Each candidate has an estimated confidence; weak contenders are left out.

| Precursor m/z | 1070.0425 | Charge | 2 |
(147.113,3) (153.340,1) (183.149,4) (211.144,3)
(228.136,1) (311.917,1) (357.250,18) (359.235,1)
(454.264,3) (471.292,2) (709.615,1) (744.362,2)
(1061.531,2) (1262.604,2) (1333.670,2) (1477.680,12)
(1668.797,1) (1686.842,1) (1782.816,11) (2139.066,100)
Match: YERVNLTEQEAATYNPIK
Estimated confidence: low, 60%
Observed mass: 2138.070 Da
Peak annotations:
ion	m/z
prec	2139.066
y3	357.250
b15	1782.816
y4-NH3	454.264
y1	147.113
y4	471.292
prec-NH3++	1061.531
b13-H2O++	744.362
b10	1262.604
b14	1668.797

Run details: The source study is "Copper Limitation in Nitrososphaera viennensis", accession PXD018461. organism=Nitrososphaera viennensis EN76. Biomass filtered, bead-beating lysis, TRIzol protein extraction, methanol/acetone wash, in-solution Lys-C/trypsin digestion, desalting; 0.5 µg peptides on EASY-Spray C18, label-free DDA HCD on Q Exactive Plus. Recorded for this sample: strain: EN76; material: cells; treatment: copper limitation (TETA chelator); time: 13 days; extract: TRIzol protein extract. Proteolysis was carried out with trypsin. The mass spectrometer used for acquisition was Q Exactive Plus. Note that fragments of known charge are reported as if singly charged.